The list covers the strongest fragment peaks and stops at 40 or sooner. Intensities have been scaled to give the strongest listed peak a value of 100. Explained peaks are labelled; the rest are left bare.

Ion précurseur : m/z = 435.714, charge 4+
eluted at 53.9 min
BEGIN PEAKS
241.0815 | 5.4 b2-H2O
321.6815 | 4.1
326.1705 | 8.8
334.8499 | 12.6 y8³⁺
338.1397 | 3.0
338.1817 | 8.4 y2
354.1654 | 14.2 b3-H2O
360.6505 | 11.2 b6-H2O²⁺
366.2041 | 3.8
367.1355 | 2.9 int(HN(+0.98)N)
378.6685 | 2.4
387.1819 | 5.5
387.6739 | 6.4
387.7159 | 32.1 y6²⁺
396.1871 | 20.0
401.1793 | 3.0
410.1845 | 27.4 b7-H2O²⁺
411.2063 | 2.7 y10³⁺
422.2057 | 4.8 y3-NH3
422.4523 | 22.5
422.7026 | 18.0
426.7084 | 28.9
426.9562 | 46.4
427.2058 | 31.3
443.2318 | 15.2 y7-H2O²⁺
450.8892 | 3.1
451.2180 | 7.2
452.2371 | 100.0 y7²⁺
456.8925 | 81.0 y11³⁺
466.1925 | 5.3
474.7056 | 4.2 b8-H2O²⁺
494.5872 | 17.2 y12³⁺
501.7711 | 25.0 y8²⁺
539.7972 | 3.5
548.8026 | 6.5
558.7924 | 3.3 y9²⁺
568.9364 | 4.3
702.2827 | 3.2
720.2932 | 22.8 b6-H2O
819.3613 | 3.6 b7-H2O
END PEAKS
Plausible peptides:
1. EEIHN(+0.98)NVEVVHTYR | 80%
2. EEIHNN(+0.98)VEVVHTYR | 15%
The fragments leave the site open.
Source protein: Protein NDRG1 (Ndrg1, Q62433)

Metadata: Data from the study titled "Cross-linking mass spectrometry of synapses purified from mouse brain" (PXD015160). The sample comes from Mus musculus. Protease: trypsin. Precursors were fragmented using CID; instrument: LTQ Orbitrap.